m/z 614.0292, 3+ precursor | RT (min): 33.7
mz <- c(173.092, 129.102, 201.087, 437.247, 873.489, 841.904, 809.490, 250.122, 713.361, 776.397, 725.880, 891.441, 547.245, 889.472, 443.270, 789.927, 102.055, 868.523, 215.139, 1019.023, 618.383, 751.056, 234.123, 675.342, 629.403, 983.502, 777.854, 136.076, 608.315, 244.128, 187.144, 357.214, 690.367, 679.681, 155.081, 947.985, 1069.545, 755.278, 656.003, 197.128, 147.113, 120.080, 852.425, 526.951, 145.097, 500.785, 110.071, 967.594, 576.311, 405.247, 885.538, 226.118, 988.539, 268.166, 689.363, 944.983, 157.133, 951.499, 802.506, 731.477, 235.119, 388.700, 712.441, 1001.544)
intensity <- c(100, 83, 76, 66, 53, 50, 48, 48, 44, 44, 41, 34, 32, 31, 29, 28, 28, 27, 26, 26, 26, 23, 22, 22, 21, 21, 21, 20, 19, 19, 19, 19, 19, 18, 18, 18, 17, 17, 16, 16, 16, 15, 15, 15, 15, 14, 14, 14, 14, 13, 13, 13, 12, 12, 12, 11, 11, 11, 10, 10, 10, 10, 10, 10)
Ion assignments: 629.403 (y5), 873.489 (y7 +PM(ox)), 437.247 (y7²⁺), 868.523 (b8), 967.594 (b9 +V), 809.490 (y7-CH4SO), 405.247 (y7-CH4SO²⁺), 102.055 (immonium E)
Matches: {"IGQLKLTNVPM(ox)LEVLR": "low"}
Neutral mass: 1839.066 Da
Probably mixed in: NFKAEVYVLTKEEGGR [z=3] - 547.245 (y5), 675.342 (y6), 689.363 (b6), 852.425 (b7), 889.472 (y8), 951.499 (b8), 988.539 (y9)

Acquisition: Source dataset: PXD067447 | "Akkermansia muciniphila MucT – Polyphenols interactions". In terms of species, the sample is from Akkermansia muciniphila ATCC BAA-835. Conditions of this sample: strain: MucT (ATCC BAA-835); material: cells; medium: basal medium; treatment: vehicle control; time: 21 h. The protease used was trypsin. Fragmentation: HCD; instrument: Orbitrap Exploris 480.